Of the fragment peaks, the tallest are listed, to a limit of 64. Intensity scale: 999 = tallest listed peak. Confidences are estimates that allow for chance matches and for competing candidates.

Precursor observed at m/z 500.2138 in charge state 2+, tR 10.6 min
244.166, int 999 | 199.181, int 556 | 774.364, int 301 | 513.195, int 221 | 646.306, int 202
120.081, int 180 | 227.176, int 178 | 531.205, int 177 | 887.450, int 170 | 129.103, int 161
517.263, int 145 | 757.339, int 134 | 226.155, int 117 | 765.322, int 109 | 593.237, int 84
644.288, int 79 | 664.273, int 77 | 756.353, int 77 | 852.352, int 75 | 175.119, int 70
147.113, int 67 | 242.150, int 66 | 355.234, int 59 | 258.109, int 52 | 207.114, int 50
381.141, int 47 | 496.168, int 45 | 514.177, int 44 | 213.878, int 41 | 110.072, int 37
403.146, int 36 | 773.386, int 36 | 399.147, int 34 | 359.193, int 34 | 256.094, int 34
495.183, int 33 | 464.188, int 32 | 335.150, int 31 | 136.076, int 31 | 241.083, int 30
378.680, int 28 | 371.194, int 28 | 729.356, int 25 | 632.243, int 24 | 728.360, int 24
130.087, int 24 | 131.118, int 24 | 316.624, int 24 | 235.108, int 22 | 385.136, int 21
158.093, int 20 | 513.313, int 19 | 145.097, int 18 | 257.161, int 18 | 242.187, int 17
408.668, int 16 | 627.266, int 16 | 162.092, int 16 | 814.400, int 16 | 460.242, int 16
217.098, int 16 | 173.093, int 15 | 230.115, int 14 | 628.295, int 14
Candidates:
* FSTAEEC[+57.0215]R - 90%
PTMs: carbamidomethylation on C7 | Theoretical neutral mass: 998.4127 Da | Error: +0.3 ppm | Source protein: Lysosome-associated membrane glycoprotein 1a isoform X1 (lamp1a, A0AC58GLP8) | Position in protein: 363-370 | Taxon: Danio rerio | Order taken from the database: none
Annotation:
244.166, int 999 (?) | 199.181, int 556 (?) | 774.364, int 301 (?) | 513.195, int 221 (?) | 646.306, int 202 (?)
120.081, int 180 (F immonium) | 227.176, int 178 (?) | 531.205, int 177 (?) | 887.450, int 170 (?) | 129.103, int 161 (?)
517.263, int 145 (?) | 757.339, int 134 (?) | 226.155, int 117 (?) | 765.322, int 109 (y6) | 593.237, int 84 (y4)
644.288, int 79 (?) | 664.273, int 77 (y5) | 756.353, int 77 (?) | 852.352, int 75 (y7) | 175.119, int 70 (y1)
147.113, int 67 (?) | 242.150, int 66 (?) | 355.234, int 59 (?) | 258.109, int 52 (?) | 207.114, int 50 (a2)
381.141, int 47 (?) | 496.168, int 45 (?) | 514.177, int 44 (?) | 213.878, int 41 (?) | 110.072, int 37 (?)
403.146, int 36 (?) | 773.386, int 36 (?) | 399.147, int 34 (?) | 359.193, int 34 (?) | 256.094, int 34 (?)
495.183, int 33 (?) | 464.188, int 32 (y3) | 335.150, int 31 (y2) | 136.076, int 31 (?) | 241.083, int 30 (?)
378.680, int 28 (?) | 371.194, int 28 (?) | 729.356, int 25 (?) | 632.243, int 24 (?) | 728.360, int 24 (?)
130.087, int 24 (?) | 131.118, int 24 (?) | 316.624, int 24 (?) | 235.108, int 22 (b2) | 385.136, int 21 (?)
158.093, int 20 (y1-NH3) | 513.313, int 19 (?) | 145.097, int 18 (?) | 257.161, int 18 (?) | 242.187, int 17 (?)
408.668, int 16 (?) | 627.266, int 16 (?) | 162.092, int 16 (?) | 814.400, int 16 (?) | 460.242, int 16 (?)
217.098, int 16 (b2-H2O) | 173.093, int 15 (?) | 230.115, int 14 (?) | 628.295, int 14 (?)

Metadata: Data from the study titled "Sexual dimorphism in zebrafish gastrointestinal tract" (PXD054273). The sample is from Danio rerio. The proteins had been digested by trypsin. Acquired on Q Exactive HF with HCD.